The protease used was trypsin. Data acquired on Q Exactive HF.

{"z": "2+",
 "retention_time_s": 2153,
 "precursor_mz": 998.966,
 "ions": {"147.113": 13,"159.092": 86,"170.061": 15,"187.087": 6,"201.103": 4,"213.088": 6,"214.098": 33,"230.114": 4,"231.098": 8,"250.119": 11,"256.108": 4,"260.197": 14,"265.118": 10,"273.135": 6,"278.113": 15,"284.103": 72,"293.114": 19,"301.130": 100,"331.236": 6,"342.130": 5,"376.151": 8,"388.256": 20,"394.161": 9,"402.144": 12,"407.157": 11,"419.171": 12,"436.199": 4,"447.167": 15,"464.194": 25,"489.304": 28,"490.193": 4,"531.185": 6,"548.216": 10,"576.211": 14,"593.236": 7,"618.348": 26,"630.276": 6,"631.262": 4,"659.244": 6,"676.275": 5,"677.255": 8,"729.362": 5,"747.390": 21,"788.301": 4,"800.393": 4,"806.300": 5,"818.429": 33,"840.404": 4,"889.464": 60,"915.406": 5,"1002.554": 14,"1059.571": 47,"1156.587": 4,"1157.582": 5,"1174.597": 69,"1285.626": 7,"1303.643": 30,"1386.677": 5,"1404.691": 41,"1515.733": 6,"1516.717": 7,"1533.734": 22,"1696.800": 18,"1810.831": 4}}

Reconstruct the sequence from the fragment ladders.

Precursor neutral mass is 1995.917 Da (m/z 998.966, charge state 2+).

From the C-terminus, the y series, with water plus one proton (19.018) as its origin:
y1 147.113: +128.095 = K
y2 260.197: +113.084 = L/I
y3 331.236: +71.039 = A
y4 388.256: +57.020 = G
y5 489.304: +101.048 = T
y6 618.348: +129.044 = E
y7 747.390: +129.042 = E
y8 818.429: +71.039 = A
y9 889.464: +71.035 = A
y10 1002.554: +113.090 = L/I
y11 1059.571: +57.017 = G
y12 1174.597: +115.026 = a mass that would fit D
y13 1303.643: +129.046 = E
y14 1404.691: +101.048 = T
y15 1533.734: +129.043 = E
y16 1696.800: +163.066 = Y
y17 1810.831: +114.031 = N
What remains between the final y ion and the whole peptide (MH+)? 186.09 = W

Beginning at a proton (1.007), read the b ions from the N-terminus:
b2 301.130: +300.123 = a gap consistent with H + Y, or N + W
b3 464.194: +163.064 = Y
b4 593.236: +129.042 = E

So far the sequence reads WNYETE[115.026]GLAAEETGALK, with masses in place of the unread parts. Mass does not tell L from I, so L stands for either.

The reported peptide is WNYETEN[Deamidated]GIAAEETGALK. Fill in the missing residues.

115.026 = N[Deamidated] (calculated 115.027)
Calculated mass 1995.906 Da; observed 1995.917 Da.

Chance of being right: 0.99
Ion assignments:
mz,ion
147.113,y(1)
159.092,Imm-W
213.088,internal ET-H2O
230.114,internal TGA
231.098,internal ET
250.119,internal NY-CO
260.197,y(2)
265.118,internal YE-CO
273.135,a(2)
278.113,internal NY
284.103,b(2)-NH3
293.114,internal YE
301.130,b(2)
331.236,y(3)
376.151,internal YET-H2O
388.256,y(4)
394.161,internal YET
407.157,internal NYE
436.199,a(3)
447.167,b(3)-NH3
464.194,b(3)
489.304,y(5)
576.211,b(4)-NH3
593.236,b(4)
618.348,y(6)
676.275,b(5)-H2O
677.255,b(5)-NH3
747.390,y(7)
806.300,b(6)-NH3
818.429,y(8)
889.464,y(9)
1002.554,y(10)
1059.571,y(11)
1156.587,y(12)-H2O
1157.582,y(12)-H2O isotope
1174.597,y(12)
1285.626,y(13)-H2O
1303.643,y(13)
1386.677,y(14)-H2O
1404.691,y(14)
1515.733,y(15)-H2O
1516.717,y(15)-NH3
1533.734,y(15)
1696.800,y(16)
1810.831,y(17)